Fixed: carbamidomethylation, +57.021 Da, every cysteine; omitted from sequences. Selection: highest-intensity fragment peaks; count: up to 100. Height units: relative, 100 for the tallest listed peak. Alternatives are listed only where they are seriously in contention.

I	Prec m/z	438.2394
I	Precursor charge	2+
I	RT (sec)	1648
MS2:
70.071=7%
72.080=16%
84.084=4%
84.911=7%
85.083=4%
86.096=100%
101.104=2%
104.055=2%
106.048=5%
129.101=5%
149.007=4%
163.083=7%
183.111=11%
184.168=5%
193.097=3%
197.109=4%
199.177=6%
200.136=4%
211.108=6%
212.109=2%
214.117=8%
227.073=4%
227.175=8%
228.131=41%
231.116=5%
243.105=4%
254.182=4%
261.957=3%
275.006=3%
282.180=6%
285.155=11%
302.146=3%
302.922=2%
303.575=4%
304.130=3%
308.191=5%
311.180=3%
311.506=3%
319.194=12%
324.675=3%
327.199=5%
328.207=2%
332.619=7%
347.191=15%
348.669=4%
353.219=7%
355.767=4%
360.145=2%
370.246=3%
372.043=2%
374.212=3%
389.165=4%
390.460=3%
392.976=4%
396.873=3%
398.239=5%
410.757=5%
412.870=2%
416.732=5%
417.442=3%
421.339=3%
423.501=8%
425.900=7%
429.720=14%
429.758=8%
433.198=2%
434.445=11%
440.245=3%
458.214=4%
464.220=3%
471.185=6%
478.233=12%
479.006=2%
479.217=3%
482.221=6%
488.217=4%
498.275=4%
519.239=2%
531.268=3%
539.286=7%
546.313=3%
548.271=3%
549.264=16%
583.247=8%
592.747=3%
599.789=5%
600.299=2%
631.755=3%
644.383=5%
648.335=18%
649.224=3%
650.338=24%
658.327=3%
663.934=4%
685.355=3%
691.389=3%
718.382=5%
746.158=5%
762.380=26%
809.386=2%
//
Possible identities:
#1 INVAMAEK - highly likely, 95%
PTMs: none
Elemental formula: C37H66N10O12S
Precursor mass error: +6.9 ppm
Share of listed intensity explained: 46%
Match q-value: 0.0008
Protein: RNA-binding protein EWS (L484_000541, W9SEA1)
Position in protein: 406-413
Precursor neutral mass: 874.464 Da
Residues whose order the peaks leave open: A6-K8
Fragment matches:
72.08 V immonium
86.10 L/I immonium
104.06 M immonium
129.10 y1-H2O
200.14 a2
211.11 b2-NH3
212.11 b2-NH3 isotope
214.12 int(NV)
228.13 b2
285.16 int(NVA)
324.68 y6++
327.20 b3
347.19 y3
370.25 a4
398.24 b4
429.72 prec-NH3++
478.23 y4
531.27 y5-H2O
549.26 y5
648.34 y6
762.38 y7

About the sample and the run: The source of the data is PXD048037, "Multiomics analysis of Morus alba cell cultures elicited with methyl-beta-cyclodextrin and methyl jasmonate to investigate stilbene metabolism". Sampled organism(s): Morus alba. The sample: material: suspension culture cells; extract: total protein, phenol extraction, tryptic digest; time: 24 h. The proteins had been digested by trypsin. Instrument: 6550 iFunnel Q-TOF LC/MS (fragmentation by CID).